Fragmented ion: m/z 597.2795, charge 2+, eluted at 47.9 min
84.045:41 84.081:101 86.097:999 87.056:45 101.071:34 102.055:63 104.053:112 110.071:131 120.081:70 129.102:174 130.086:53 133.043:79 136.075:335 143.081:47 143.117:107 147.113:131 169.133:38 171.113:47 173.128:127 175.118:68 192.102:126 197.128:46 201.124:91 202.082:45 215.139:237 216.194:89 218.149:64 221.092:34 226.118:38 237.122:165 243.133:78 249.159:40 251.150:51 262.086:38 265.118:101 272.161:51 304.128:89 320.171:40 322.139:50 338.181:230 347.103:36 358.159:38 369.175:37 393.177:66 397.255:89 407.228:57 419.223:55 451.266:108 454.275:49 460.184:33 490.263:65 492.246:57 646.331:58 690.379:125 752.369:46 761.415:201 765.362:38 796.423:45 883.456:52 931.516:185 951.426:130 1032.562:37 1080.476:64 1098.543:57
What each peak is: [(147.113, "y1 +K"), (393.177, "y3 +MD"), (492.246, "y4 +V"), (765.362, "y6 +C(cam)I"), (951.426, "y8 +DA"), (1080.476, "y9 +E"), (243.133, "b2 +IE"), (358.159, "b3 +D"), (129.102, "y1-18"), (130.086, "y1-17"), (215.139, "a2"), (347.103, "internal-DAC(cam)"), (460.184, "internal-DAC(cam)I"), (84.045, "imm E-18"), (84.081, "imm K-17"), (86.097, "imm L/I"), (102.055, "imm E"), (104.053, "imm M"), (133.043, "imm C(cam)")]
Peptide call: IEDAC(cam)IVMDK
P(correct): 0.99
Other contenders: n/a
Chemical formula: C49H84N12O18S2
Mass error: -2.0 ppm
Intensity explained: 41%
Bonds covered: 7 of 9
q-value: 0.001
Residues the ladder does not order: C5-I6, M8-D9

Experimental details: Peptides were produced with trypsin as the protease. Mass spectrometer Q Exactive HF-X, fragmentation HCD.